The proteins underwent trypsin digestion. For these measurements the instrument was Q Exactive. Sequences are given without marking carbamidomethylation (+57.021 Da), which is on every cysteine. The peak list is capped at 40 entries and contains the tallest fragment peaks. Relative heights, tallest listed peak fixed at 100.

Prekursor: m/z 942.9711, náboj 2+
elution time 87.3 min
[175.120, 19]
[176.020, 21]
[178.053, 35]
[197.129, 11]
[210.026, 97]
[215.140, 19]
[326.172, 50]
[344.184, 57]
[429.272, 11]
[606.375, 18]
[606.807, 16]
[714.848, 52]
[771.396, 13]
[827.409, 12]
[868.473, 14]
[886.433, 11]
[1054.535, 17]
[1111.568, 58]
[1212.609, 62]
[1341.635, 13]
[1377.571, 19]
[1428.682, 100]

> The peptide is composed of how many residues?
17 residues long.

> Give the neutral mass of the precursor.
1883.928 Da [(m/z − 1.00728) × 2].

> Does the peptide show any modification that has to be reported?
The answer is no.

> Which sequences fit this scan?
ITEISETGGEFDKGFVR [0.99]

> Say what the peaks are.
- y1+, 175.120
- b2-H2O+, 197.129
- b2+, 215.140
- b3-H2O+, 326.172
- b3+, 344.184
- y5+, 606.375
- y11++, 606.807
- y13++, 714.848
- y7+, 868.473
- y16++, 886.433
- y9+, 1054.535
- y10+, 1111.568
- y11+, 1212.609
- y13+, 1428.682

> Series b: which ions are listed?
b2 and b3.